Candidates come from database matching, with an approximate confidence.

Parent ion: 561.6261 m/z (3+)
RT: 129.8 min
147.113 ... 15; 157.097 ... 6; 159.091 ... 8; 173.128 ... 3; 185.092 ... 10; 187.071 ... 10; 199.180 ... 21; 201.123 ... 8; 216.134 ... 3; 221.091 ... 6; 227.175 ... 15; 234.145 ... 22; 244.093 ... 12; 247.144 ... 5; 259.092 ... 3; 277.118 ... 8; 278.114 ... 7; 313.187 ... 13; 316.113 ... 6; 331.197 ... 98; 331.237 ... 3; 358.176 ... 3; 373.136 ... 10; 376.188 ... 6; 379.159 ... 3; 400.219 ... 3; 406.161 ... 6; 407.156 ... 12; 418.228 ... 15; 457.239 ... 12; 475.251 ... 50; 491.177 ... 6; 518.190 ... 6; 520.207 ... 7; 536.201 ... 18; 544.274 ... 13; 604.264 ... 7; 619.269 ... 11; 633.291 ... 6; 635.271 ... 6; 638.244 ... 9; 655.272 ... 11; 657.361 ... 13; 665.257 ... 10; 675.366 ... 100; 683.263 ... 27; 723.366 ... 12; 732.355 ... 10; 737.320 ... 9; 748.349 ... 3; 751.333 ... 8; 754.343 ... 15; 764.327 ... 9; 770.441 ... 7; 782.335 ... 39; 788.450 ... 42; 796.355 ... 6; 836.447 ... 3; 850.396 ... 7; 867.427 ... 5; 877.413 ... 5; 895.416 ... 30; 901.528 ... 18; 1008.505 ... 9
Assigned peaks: y1 +K (147.113), y2 +S (234.145), y3 +P (331.197), y4 +S (418.228), y5 +G (475.251), y7 +LS (675.366), y8 +L (788.450), y9 +L (901.528), b2 +YG (221.091), b3 +G (278.114), b4 +E (407.156), b5 +E (536.201), b6 +F (683.263), b7 +V (782.335), b8 +L (895.416), b9 +L (1008.505), y2-18 (216.134), y3-18 (313.187), y3-18^2 (157.097), y4-18 (400.219), y5-18 (457.239), y6-18 (544.274), y7-18 (657.361), y8-18 (770.441), b5-18 (518.190), b6-18 (665.257), b7-18 (764.327), b8-18 (877.413), a4 (379.159), a6 (655.272), a7 (754.343), a8 (867.427), int(LS-28) (173.128), int(SP) (185.092), int(GE) (187.071), int(LL-28) (199.180), int(LS) (201.123), int(LL) (227.175), int(GGE) (244.093), int(FV) (247.144), int(EE) (259.092), int(EF) (277.118), int(GEE) (316.113), int(EFV-18) (358.176), int(GGEE) (373.136), int(EFV) (376.188), int(EEF) (406.161)
Best candidate: YGGEEFVLLLSGSPSK (99%)
Modifications: none | Chemical formula: C77H119N17O25 | Calculated monoisotopic mass: 1681.8563 Da | Precursor error: +0.1 ppm | Intensity explained: 86% | Cleavages seen: 13 of 15 | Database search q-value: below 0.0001 | Observed mass: 1681.856 Da | Order not shown by the fragments: Y1-G2, L10-S11

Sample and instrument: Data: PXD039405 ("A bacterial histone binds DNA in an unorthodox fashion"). Recorded for this sample: organism: Bdellovibrio bacteriovorus; material: cells; extract: whole cell extract; method: Q Exactive, HCD, 120 min gradient. Proteins were proteolysed with trypsin. Fragmentation = HCD.